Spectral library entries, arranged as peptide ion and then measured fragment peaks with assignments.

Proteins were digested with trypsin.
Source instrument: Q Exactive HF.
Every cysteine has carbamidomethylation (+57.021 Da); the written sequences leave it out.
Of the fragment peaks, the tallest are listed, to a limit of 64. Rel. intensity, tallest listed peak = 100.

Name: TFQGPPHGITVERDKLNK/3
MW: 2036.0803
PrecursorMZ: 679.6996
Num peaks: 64
155.0811 7 int. GP
168.0763 3
176.1071 4
177.1021 3
186.0871 6 int. QG
212.1388 4
221.1279 100 a2+
226.1191 2
235.1190 3 int. PH
244.1283 3 y2-NH3+
249.1227 18 b2+
261.1552 10 y2+
266.1131 4
276.1338 6 int. FQ
361.1495 4
374.2385 5 y3+
377.1824 3 b3+
389.1912 6 int. GPPH
434.2037 2 b4+
472.2290 5
500.2227 2
502.3346 6 y4+
535.3028 7
559.3004 3 b11-H2O++
585.3168 5
590.9928 6
591.3190 12
634.6694 3
636.8669 6 y11++
670.3274 3
696.3882 4 y12-H2O++
699.8542 2
705.3913 8 y12++
729.3898 4
738.3952 6
744.9193 2 y13-H2O++
745.4147 3 y13-NH3++
753.9231 11 y13++
756.4047 4
757.9037 3
758.4023 5
766.9134 5
773.4666 3 y6+
793.4327 3 y14-H2O++
793.9412 7 y14-NH3++
802.4479 32 y14++
813.4299 8
813.9170 8
821.9428 10 y15-H2O++
822.4443 15 y15-NH3++
822.9355 10
830.9576 39 y15++
877.4634 7
885.9840 13 y16-H2O++
886.4761 35 y16-NH3++
894.9883 6 y16++
1102.6119 8 y9+
1127.6088 3
1215.7074 2 y10+
1255.7035 3 y11-NH3+
1272.7208 14 y11+
1409.7887 8 y12+
1506.8407 10 y13+
1508.8348 3
Match confidence: very strong, 99%